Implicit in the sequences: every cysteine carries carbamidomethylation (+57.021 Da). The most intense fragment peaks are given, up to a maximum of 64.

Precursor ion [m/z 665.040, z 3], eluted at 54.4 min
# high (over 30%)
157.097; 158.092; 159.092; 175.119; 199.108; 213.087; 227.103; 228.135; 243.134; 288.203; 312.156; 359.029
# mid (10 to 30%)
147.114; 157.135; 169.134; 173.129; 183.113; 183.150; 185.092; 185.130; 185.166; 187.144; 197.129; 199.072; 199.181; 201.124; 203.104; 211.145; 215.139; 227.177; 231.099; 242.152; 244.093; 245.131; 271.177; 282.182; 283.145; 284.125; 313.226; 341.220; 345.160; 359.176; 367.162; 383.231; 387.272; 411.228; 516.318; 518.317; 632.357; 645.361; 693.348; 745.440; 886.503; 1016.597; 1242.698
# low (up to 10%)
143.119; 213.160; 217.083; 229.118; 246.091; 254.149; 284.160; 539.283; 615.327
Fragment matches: 175.119 = y1 +R, 288.203 = y2 +L, 387.272 = y3 +V, 518.317 = y4 +M, 632.357 = y5 +N, 745.440 = y6 +L, 1016.597 = y9 +GTL, 1242.698 = y11 +PE, 157.097 = b2 +VG, 228.135 = b3 +A, 341.220 = b4 +L, 158.092 = y1-NH3, 271.177 = y2-NH3, 615.327 = y5-NH3, 313.226 = a4, 242.152 = int GAL, 282.182 = int ALP, 284.125 = int PEG, 312.156 = int PDV, 345.160 = int NMV, 359.176 = int LNM, 411.228 = int PDVV
Best hit: VGALPDVVPEGTLLNMVLR [90%]
Chemical formula: C89H153N23O26S | Source protein: Rap guanine nucleotide exchange factor 3 (RAPGEF3, O95398) | Taxon: Homo sapiens | Neutral mass: 1992.098 Da

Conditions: The specimen is from Homo sapiens. Sample conditions: material: urinary exosomes. Enzyme: trypsin. Ion dissociation was performed by HCD.